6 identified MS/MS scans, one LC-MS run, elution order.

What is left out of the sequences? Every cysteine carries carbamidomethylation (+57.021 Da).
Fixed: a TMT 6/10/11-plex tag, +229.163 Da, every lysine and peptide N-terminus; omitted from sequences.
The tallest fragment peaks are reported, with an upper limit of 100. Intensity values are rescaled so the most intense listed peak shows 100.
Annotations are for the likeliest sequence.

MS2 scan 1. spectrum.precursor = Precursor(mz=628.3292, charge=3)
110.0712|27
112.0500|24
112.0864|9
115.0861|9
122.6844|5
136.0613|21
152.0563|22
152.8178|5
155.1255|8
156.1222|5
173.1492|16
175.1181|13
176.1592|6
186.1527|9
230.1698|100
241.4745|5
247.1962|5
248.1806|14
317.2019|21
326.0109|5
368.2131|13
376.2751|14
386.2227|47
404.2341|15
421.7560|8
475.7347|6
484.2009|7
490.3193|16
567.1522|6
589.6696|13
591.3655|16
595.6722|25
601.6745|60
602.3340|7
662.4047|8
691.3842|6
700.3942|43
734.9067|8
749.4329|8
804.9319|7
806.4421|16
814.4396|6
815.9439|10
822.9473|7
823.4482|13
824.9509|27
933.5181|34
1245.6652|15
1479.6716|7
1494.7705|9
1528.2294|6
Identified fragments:
376.2751	y1 +K
490.3193	y2 +N
591.3655	y3 +T
662.4047	y4 +A
749.4329	y5 +S
933.5181	y7 +PS
602.3340	y9^2 +NR
700.3942	y11^2 +PV
317.2019	b1 +S
484.2009	b2 +S(ph)
475.7347	b6^2
691.3842	y11-18^2
734.9067	y12-98^2
386.2227	b2-98
595.6722	precursor-98^3
112.0864	imm. R-17
230.1698	tag ion
Rank 1: SS(ph)PVNRPSSATNK
Reliability: almost certain, 99%
Molecular formula: C70[13C]8H134N21[15N]2O28P
Calculated mass: 1881.9715 Da
Precursor error: -3.1 ppm
Share of listed intensity explained: 46%
Species: Homo sapiens

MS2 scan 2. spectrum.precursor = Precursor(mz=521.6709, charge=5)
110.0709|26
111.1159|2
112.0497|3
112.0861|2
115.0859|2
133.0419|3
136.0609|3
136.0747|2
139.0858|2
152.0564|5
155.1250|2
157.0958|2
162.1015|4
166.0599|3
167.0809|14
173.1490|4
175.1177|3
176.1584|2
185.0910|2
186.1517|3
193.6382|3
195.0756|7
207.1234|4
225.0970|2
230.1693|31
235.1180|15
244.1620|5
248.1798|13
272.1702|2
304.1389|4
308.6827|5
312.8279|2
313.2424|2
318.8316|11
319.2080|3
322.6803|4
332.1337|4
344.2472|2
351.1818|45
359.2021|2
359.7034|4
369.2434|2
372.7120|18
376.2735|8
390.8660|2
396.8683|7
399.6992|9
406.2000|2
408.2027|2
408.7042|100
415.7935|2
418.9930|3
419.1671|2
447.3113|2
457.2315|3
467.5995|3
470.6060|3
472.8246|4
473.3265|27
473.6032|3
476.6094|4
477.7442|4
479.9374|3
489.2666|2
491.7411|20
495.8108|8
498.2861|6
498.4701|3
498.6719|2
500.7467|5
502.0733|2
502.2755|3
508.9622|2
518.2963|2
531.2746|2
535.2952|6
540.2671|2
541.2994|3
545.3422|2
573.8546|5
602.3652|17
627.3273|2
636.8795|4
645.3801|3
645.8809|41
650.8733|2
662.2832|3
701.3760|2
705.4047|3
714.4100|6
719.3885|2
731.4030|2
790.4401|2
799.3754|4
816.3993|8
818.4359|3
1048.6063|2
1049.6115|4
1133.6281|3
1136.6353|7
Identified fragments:
376.2735	y1 +K
473.3265	y2 +P
415.7935	y3^2 +K
495.8108	y4^2 +C
545.3422	y5^2 +V
573.8546	y6^2 +G
602.3652	y7^2 +G
645.8809	y8^2 +S
714.4100	y9^2 +H
476.6094	y9^3
508.9622	y10^3 +P
193.6382	b1^2 +R
322.6803	b3^2 +EE
701.3760	b4 +G
816.3993	b5 +D
408.7042	b5^2
457.2315	b6^2 +P
636.8795	y8-18^2
705.4047	y9-18^2
498.2861	b2-17
627.3273	b3-17
799.3754	b5-17
399.6992	b5-18^2
491.7411	b7-98^2
540.2671	b8-98^2
502.0733	precursor-98^5
157.0958	int GV
207.1234	int PH-28
225.0970	int HS
235.1180	int PH
518.2963	int CK
110.0709	imm. H
112.0861	imm. R-17
133.0419	imm. C(cam)
230.1693	tag ion
502.2755	precursor-98^5+i
Rank 1: REEGDPS(ph)PHSGGVCKPK
Reliability: highly likely, 95%
Molecular formula: C99[13C]12H182N28[15N]3O36PS
Calculated mass: 2603.3136 Da
Precursor error: +1.7 ppm
Share of listed intensity explained: 58%
Species: Homo sapiens

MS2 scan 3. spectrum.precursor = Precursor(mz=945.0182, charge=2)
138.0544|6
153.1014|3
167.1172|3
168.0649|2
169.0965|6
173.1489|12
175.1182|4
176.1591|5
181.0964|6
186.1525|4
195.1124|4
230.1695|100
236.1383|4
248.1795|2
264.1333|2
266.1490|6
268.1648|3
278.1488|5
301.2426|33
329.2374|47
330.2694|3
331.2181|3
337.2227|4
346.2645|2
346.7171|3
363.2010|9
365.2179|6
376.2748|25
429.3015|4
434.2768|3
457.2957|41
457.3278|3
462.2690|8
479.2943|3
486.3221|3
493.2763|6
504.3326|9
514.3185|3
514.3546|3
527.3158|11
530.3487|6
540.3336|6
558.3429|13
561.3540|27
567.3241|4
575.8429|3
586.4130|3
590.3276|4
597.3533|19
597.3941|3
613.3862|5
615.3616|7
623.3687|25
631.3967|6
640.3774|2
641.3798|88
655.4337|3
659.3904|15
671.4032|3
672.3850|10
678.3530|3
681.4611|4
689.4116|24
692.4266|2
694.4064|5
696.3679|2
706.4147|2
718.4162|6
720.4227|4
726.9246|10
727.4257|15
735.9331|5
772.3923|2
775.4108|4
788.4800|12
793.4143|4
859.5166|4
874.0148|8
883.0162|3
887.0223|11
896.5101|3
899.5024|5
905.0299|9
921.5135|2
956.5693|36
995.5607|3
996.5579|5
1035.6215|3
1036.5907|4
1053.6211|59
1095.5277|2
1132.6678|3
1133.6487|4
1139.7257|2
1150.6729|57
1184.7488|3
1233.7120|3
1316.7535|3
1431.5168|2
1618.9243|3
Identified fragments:
376.2748	y1 +K
504.3326	y2 +Q
561.3540	y3 +G
689.4116	y4 +Q
788.4800	y5 +V
859.5166	y6 +A
956.5693	y7 +P
1053.6211	y8 +P
527.3158	y8^2
1150.6729	y9 +P
575.8429	y9^2
329.2374	b1 +V
457.2957	b2 +Q
558.3429	b3 +T
486.3221	y2-18
671.4032	y4-18
672.3850	y4-17
1036.5907	y8-17
1133.6487	y9-17
567.3241	y9-17^2
1233.7120	y10-98
772.3923	y12-17^2
540.3336	b3-18
641.3798	b4-98
301.2426	a1
429.3015	a2
530.3487	a3
167.1172	int PP-28
169.0965	int PA
195.1124	int PP
266.1490	int PPA
268.1648	int PAV
363.2010	int PPPA
365.2179	int PPAV
462.2690	int PPPAV
493.2763	int PPAVQ
590.3276	int PPPAVQ
230.1695	tag ion
Rank 1: VQTT(ph)PPPAVQGQK
Reliability: almost certain, 99%
Molecular formula: C75[13C]8H140N19[15N]2O26P
Calculated mass: 1888.0225 Da
Precursor error: -0.4 ppm
Share of listed intensity explained: 69%
Species: Homo sapiens

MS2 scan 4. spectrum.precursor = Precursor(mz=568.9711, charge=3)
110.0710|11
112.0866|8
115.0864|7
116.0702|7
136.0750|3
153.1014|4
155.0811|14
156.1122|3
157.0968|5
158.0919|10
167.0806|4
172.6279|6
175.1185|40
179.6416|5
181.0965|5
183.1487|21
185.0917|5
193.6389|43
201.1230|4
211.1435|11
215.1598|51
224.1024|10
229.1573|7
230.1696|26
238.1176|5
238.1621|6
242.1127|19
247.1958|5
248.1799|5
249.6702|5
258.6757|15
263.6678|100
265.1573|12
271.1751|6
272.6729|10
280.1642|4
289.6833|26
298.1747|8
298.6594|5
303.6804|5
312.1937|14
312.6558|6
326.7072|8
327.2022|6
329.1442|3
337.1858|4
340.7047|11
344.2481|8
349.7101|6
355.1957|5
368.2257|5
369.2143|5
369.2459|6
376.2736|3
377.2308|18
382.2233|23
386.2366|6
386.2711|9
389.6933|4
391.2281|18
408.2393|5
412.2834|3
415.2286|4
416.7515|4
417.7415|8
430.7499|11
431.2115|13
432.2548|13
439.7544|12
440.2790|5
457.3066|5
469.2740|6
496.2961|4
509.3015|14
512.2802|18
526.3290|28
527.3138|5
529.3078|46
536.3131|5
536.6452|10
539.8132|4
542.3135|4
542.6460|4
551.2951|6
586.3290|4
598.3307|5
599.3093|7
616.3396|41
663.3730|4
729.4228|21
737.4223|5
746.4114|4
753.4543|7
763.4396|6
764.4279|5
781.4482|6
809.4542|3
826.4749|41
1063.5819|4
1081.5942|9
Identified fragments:
175.1185	y1 +R
432.2548	y4 +GSL
529.3078	y5 +P
265.1573	y5^2
616.3396	y6 +S
729.4228	y7 +L
826.4749	y8 +P
1081.5942	y11 +PGT
386.2711	b1 +R
193.6389	b1^2
457.3066	b2 +A
229.1573	b2^2
312.6558	b3^2 +S(ph)
389.6933	b5^2 +PG
158.0919	y1-17
271.1751	y2-17
415.2286	y4-17
512.2802	y5-17
598.3307	y6-18
599.3093	y6-17
809.4542	y8-17
1063.5819	y11-18
440.2790	b2-17
526.3290	b3-98
263.6678	b3-98^2
312.1937	b4-98^2
340.7047	b5-98^2
781.4482	b6-98
391.2281	b6-98^2
431.2115	b6-18^2
439.7544	b7-98^2
496.2961	b8-98^2
539.8132	b9-98^2
536.3131	precursor-98^3
155.0811	int PG
157.0968	int SP-28
167.0806	int SP-18
183.1487	int PL-28
185.0917	int SP
201.1230	int LS
211.1435	int PL
224.1024	int SPG-18
242.1127	int SPG
280.1642	int PLS-18
298.1747	int PLS
329.1442	int SPGS
355.1957	int LSPG
369.2143	int GTPL
112.0866	imm. R-17
230.1696	tag ion
Rank 1: RAS(ph)PGTPLSPGSLR
Reliability: almost certain, 99%
Molecular formula: C67[13C]4H123N21[15N]O24P
Calculated mass: 1703.8923 Da
Precursor error: -0.5 ppm
Share of listed intensity explained: 65%
Species: Homo sapiens

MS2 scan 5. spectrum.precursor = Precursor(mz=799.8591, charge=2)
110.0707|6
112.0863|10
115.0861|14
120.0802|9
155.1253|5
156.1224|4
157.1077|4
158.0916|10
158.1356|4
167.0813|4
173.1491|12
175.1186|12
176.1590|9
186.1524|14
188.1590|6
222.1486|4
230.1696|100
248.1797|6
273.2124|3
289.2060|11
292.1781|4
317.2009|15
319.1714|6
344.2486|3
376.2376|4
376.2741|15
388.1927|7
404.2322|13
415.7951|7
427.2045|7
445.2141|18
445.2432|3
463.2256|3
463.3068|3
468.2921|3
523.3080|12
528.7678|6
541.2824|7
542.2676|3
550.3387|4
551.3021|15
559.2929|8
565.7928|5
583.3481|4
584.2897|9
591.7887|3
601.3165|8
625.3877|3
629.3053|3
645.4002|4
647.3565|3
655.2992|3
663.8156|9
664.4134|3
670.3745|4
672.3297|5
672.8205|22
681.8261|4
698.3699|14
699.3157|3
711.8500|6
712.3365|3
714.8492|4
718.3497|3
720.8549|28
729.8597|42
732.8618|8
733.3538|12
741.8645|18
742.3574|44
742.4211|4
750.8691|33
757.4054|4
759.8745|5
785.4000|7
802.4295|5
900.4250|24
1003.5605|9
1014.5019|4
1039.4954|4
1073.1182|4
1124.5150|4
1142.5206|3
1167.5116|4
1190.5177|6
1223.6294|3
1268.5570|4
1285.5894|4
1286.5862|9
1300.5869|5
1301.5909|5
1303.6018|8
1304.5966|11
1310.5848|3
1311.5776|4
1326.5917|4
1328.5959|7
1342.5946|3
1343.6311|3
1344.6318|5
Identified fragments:
175.1186	y1 +R
319.1714	y3 +GS
317.2009	b1 +S
404.2322	b2 +S
551.3021	b3 +F
698.3699	b4 +F
785.4000	b5 +S
900.4250	b6 +D
528.7678	b7^2 +R
157.1077	y1-18
158.0916	y1-17
388.1927	y4-98
445.2141	y5-98
601.3165	y6-98
1039.4954	b7-17
591.7887	b9-98^2
663.8156	b11-98^2
289.2060	a1
376.2376	a2
523.3080	a3
670.3745	a4
757.4054	a5
750.8691	precursor-98^2
112.0863	imm. R-17
120.0802	imm. F
230.1696	tag ion
Rank 1: SSFFSDRGS(ph)GSR
Reliability: highly likely, 85%
Also possible: SSFFSDRGSGS(ph)R (less likely, 15%)
The doubt is over which residue is modified.
Molecular formula: C61[13C]4H101N19[15N]O25P
Calculated mass: 1597.7089 Da
Precursor error: -3.3 ppm
Share of listed intensity explained: 41%
Species: Homo sapiens

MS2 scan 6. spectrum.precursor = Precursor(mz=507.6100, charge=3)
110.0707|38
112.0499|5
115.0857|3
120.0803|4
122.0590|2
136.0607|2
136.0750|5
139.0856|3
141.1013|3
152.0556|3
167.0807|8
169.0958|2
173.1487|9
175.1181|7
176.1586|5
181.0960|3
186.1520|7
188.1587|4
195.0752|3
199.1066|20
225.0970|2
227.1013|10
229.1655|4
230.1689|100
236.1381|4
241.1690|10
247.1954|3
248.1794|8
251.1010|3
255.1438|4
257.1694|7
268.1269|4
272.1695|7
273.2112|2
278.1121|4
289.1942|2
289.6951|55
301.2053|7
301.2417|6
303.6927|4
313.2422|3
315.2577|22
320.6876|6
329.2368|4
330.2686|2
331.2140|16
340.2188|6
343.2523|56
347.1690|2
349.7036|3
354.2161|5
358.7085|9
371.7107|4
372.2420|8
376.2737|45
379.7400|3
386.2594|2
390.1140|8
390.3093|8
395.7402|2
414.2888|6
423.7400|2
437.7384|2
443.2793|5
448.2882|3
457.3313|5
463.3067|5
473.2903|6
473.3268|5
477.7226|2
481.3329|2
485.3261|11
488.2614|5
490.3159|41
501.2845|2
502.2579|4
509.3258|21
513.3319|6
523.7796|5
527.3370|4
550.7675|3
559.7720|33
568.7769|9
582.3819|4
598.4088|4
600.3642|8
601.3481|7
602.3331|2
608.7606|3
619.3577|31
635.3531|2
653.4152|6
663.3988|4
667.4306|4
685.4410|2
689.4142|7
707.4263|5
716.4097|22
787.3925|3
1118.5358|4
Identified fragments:
376.2737	y1 +K
490.3159	y2 +N
619.3577	y3 +E
716.4097	y4 +P
358.7085	y4^2
343.2523	b1 +L
473.2903	y2-17
601.3481	y3-18
602.3331	y3-17
349.7036	y4-18^2
509.3258	b3-98
707.4263	b5-98
787.3925	b5-18
315.2577	a1
230.1689	tag ion
Rank 1: LPS(ph)PTPENK
Reliability: highly likely, 85%
Also possible: LPSPT(ph)PENK (less likely, 15%)
The doubt is over which residue is modified.
Molecular formula: C59[13C]8H112N13[15N]2O22P
Calculated mass: 1519.8053 Da
Precursor error: +1.9 ppm
Share of listed intensity explained: 41%
Species: Homo sapiens

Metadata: The sample originates from Homo sapiens. Digestion protease: trypsin. The instrument in this experiment was Q Exactive.